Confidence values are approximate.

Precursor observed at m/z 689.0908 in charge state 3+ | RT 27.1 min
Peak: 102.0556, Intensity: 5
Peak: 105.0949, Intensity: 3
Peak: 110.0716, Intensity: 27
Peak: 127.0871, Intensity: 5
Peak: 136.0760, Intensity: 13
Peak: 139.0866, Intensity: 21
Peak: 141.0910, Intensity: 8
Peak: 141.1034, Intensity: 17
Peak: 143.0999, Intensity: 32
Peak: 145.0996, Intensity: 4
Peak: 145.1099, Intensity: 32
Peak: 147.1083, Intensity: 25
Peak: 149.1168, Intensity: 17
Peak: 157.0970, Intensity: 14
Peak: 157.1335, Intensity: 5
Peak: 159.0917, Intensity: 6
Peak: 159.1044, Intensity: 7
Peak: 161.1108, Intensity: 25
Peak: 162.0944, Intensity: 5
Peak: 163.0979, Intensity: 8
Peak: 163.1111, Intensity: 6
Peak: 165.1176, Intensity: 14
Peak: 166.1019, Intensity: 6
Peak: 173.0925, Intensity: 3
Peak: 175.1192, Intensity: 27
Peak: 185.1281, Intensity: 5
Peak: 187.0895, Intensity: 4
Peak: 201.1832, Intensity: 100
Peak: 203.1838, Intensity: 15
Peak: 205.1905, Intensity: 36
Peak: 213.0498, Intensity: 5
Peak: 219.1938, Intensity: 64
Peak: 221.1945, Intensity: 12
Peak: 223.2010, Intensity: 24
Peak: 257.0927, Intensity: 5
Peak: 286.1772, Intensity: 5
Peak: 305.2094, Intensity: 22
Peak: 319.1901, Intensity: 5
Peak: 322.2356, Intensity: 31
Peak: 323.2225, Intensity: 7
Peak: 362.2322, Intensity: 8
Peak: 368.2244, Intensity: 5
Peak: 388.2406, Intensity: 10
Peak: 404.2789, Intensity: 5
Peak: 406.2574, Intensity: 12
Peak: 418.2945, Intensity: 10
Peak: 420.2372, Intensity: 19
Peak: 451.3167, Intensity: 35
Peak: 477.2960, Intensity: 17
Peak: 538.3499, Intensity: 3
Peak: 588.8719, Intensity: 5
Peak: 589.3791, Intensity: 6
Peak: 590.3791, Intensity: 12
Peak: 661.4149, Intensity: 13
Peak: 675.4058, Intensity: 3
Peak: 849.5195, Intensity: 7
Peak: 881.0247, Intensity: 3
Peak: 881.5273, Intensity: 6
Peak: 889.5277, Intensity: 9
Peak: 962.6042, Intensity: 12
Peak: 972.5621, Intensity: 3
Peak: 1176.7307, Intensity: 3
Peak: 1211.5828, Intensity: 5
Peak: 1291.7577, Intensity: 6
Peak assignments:
175.1192 y1
849.5195 y4
962.6042 y5
538.3499 y6++
1176.7307 y7
588.8719 y7++
1291.7577 y8
406.2574 b1
477.2960 b2
590.3791 b3
661.4149 b4
889.5277 b6
972.5621 b7-H2O
305.2094 tag ion
589.3791 y7++ 13C
Rank 1: [+304.2054]-TAIAIDTIINQK[+304.2054]R (confidence 0.90)
Modified residues: an iTRAQ 8-plex tag on the N-terminus and an iTRAQ 8-plex tag on K12 | Molecular formula: C77[13C]14H161N25[15N]2O26 | Error: -0.5 ppm | Matched intensity: 18% | Bonds covered: 10 of 12 | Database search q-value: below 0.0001 | Observed mass: 2064.251 Da | Order taken from the database: N10-K12

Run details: Sample: Acanthochromis polyacanthus. Sample details: material: whole brain; time: juvenile, 5 weeks old; extract: protein, tryptic peptides, SCX fractionated; mixed channels: control and elevated CO2 (short-term, long-term, inter-generational) for sensitive and tolerant parental phenotypes. Protease used: trypsin. Instrument used: Q Exactive HF.